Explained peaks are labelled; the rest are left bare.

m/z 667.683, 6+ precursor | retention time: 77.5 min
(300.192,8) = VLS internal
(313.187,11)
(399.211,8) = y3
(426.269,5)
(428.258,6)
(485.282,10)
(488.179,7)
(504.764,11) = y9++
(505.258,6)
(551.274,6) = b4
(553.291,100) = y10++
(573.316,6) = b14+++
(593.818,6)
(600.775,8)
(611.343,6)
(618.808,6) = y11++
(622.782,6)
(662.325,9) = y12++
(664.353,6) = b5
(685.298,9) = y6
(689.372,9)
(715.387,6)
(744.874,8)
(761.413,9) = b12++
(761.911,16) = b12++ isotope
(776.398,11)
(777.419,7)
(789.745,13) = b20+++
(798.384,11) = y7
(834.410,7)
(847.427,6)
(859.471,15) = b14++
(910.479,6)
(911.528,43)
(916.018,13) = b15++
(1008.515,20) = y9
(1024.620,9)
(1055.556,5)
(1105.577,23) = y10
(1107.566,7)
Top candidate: HYLHIIENKPLYPVIYDSNGVVLSMPPIINGDHSR [0.90]
PTMs: none | Molecular formula: C183H282N48O51S | Backbone bonds with an ion: 13 of 34 | Species: Homo sapiens | Observed mass: 4000.054 Da

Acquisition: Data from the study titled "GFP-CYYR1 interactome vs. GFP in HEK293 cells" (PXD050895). Taxonomy: Homo sapiens. Recorded for this sample: strain: HEK293; material: cell lysate; extract: GFP-Trap affinity pull-down. Enzyme: trypsin. The measurements used Q Exactive HF-X as the mass spectrometer and HCD for fragmentation.